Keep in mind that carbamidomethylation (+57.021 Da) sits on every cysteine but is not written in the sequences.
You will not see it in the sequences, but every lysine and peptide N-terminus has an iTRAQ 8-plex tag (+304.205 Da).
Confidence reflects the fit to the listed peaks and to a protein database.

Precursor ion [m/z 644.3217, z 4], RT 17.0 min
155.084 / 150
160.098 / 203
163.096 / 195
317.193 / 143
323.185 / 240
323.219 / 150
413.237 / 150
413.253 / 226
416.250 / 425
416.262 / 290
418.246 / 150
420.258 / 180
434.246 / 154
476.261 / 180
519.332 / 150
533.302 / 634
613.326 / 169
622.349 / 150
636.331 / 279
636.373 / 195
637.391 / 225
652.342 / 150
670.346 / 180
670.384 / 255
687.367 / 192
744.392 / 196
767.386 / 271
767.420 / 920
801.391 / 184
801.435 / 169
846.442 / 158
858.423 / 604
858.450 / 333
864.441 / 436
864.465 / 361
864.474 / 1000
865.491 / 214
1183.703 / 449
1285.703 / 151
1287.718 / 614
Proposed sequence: GGGGPGGGGPGGGSAGGPSQPPGGGGPGIR
Match probability: 60%
Assigned peaks:
  533.302 b4
  687.367 b6
  744.392 b7
  767.420 y9
  801.391 y20-18^2
  858.450 b9
  864.465 y10

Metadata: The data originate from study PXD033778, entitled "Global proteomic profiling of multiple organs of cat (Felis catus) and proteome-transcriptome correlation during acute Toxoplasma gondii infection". Derived from Felis catus. Conditions of this sample: time: 7 days post-infection. Digestion of the proteins employed trypsin. The measurements were made on TripleTOF 5600.